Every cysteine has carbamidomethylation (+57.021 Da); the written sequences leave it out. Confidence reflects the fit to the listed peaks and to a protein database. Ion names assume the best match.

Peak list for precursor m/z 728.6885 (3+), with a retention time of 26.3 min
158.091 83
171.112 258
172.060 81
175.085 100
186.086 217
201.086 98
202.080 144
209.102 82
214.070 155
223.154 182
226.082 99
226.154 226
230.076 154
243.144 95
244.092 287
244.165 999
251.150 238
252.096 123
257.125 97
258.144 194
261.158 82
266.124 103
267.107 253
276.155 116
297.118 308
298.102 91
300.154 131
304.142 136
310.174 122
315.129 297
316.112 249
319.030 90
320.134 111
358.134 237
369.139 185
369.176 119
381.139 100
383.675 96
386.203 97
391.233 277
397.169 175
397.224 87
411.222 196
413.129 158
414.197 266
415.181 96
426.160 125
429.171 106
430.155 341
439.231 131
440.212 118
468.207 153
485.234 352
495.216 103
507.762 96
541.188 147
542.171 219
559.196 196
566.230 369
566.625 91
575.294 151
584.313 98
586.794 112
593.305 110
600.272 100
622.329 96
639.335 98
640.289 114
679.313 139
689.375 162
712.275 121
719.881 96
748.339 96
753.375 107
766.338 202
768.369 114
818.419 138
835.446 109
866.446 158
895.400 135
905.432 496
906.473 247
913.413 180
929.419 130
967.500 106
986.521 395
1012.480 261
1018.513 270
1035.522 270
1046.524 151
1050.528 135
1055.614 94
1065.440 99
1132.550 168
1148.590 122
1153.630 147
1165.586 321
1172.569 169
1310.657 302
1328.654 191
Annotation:
mz,ion
202.080,a_2
226.154,y_2-H2O
230.076,b_2
244.165,y_2
315.129,int. DQA
358.134,b_3
383.675,b_7 2+
391.233,y_3
429.171,b_4
566.230,b_5
575.294,y_4-H2O
586.794,y_9 2+
593.305,y_4
679.313,b_6
748.339,b_7-H2O
753.375,y_12 2+
766.338,b_7
818.419,y_6-NH3
835.446,y_6
895.400,b_8-H2O
906.473,y_7
913.413,b_8
1012.480,b_9
1035.522,y_8
1172.569,y_9
Candidate sequences:
1) NDQAHISFVHEANKW[Oxidation]FPK (probable)
Chemical formula: C100H142N28O28
Error: -5.1 ppm
Matched intensity: 31%
Cleavages seen: 14 of 17
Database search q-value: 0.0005
Residues the ladder does not order: N1-D2, N13-K14, P17-K18

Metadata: Organism(s): Flavobacterium johnsoniae UW101. Conditions of this sample: strain: UW101; material: soluble fraction; extract: SDS-PAGE gel bands, trypsin digest. Proteins were cut into peptides with trypsin. MS used: Orbitrap Fusion Lumos.